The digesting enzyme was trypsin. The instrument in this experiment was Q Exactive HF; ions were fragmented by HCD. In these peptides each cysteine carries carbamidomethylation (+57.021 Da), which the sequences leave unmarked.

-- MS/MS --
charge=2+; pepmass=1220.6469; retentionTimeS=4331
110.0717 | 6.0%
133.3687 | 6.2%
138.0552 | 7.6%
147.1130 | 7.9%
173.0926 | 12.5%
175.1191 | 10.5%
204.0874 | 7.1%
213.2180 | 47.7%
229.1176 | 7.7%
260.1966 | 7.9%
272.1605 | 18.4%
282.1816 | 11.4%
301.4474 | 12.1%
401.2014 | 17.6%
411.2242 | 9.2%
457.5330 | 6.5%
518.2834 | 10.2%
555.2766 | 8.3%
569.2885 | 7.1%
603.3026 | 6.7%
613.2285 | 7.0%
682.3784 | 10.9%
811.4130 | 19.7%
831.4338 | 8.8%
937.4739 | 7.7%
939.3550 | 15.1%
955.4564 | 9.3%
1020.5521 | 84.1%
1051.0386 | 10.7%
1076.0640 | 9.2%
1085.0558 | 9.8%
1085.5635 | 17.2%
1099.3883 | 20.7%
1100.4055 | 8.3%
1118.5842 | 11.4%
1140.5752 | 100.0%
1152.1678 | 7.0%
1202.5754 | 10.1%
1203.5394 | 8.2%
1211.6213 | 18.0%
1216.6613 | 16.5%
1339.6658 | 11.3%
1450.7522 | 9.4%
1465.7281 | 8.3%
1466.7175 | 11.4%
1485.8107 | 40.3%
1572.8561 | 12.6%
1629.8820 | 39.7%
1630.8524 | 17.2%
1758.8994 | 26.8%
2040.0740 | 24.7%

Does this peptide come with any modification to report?
None.

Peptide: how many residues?
It has 24 residues.

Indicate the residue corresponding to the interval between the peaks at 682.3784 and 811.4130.
The gap equals 129.0346 and corresponds to glutamate (E), which has a residue mass of 129.0426.

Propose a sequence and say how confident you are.
TAVEPALEGSPTAGSLKDVVEELK
Confidence: near certain, 99%

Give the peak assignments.
147.1130 = y1 | 260.1966 = y2 | 518.2834 = y4 | 831.4338 = y7 | 1216.6613 = y11 | 1485.8107 = y14 | 1572.8561 = y15 | 1629.8820 = y16 | 1758.8994 = y17 | 2040.0740 = y20 | 1020.5521 = y20^2 | 1085.0558 = y21^2 | 173.0926 = b2 | 272.1605 = b3 | 401.2014 = b4 | 569.2885 = b6 | 682.3784 = b7 | 811.4130 = b8 | 955.4564 = b10 | 1076.0640 = y21-H2O^2 | 937.4739 = b10-H2O | 1211.6213 = prec-H2O^2 | 229.1176 = internal-VE | 282.1816 = internal-PAL | 411.2242 = internal-EPAL | 555.2766 = internal-PALEGS | 1085.5635 = y21^2+i